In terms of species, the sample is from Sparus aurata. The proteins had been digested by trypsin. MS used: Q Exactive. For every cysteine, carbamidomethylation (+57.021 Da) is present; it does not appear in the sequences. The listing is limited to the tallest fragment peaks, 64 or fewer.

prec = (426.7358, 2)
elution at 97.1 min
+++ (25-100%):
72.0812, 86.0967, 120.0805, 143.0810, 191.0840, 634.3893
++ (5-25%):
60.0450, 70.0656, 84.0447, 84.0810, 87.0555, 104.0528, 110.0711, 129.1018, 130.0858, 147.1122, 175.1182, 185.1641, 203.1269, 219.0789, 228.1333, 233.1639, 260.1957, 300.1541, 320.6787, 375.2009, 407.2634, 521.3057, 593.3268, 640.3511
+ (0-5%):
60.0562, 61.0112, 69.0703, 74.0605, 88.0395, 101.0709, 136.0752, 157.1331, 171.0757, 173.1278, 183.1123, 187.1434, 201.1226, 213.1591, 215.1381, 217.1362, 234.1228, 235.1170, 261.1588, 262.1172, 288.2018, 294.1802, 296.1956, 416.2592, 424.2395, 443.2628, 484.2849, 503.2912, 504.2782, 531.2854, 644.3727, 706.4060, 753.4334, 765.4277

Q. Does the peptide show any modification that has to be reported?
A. Negative.

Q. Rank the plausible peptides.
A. SLMFNLK, probable

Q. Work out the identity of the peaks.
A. a1 60.0450, imm(K-NH3) 84.0810, imm(L/I) 86.0967, imm(N) 87.0555, imm(M) 104.0528, imm(F) 120.0805, y1-H2O 129.1018, y1-NH3 130.0858, y1 147.1122, a2 173.1278, b2-H2O 183.1123, b2 201.1226, y2 260.1957, y4++ 261.1588, int. FNL 375.2009, y4-NH3 504.2782, y4 521.3057, y6 765.4277

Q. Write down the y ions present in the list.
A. y1, y2, y4 and y6.

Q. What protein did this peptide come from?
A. PHD finger protein 3 (phf3, A0A671WWN7), residues 751 to 757.